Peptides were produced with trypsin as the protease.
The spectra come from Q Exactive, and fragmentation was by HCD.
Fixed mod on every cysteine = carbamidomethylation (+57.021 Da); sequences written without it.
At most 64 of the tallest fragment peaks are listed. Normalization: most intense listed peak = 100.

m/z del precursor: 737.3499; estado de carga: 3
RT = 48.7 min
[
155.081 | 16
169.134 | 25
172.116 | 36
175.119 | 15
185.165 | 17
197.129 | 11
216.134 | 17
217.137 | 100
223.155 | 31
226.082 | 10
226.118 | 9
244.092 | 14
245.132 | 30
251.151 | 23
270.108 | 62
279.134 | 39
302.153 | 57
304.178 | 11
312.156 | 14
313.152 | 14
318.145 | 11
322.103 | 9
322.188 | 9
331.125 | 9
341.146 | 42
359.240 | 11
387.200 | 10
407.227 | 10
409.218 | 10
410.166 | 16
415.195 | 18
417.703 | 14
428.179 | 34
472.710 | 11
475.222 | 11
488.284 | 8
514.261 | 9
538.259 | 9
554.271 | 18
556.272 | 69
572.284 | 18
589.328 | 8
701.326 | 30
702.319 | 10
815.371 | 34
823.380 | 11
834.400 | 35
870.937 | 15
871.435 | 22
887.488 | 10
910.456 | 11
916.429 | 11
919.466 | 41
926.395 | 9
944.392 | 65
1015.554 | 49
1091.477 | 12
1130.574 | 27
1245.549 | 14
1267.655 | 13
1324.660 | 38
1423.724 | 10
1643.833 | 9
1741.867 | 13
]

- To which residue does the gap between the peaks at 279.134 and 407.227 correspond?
  The observed gap, 128.093, agrees with the residue mass of lysine (K), 128.095.

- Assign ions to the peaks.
  279.134 -> y2, 407.227 -> y3, 834.400 -> y8, 417.703 -> y8++, 251.151 -> b2, 322.188 -> b3, 409.218 -> b4, 572.284 -> b5, 701.326 -> b6, 815.371 -> b7, 472.710 -> b8++, 1091.477 -> b9, 823.380 -> b15++, 304.178 -> b3-H2O, 554.271 -> b5-H2O, 926.395 -> b8-H2O, 1245.549 -> b11-H2O, 223.155 -> a2, 244.092 -> GDA internal, 270.108 -> PGD internal, 331.125 -> GDAS internal, 341.146 -> PGDA internal, 428.179 -> PGDAS internal, 556.272 -> PGDASK internal

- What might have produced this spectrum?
  HIASYENEFATLPGDASKPY
Estimated probability: 99%
Close rivals: none close

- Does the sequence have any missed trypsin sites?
  Zero missed sites.

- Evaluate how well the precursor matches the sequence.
  The calculated value is m/z 737.3515, and the resulting error is -2.2 ppm.

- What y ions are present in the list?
  y2, y3 and y8.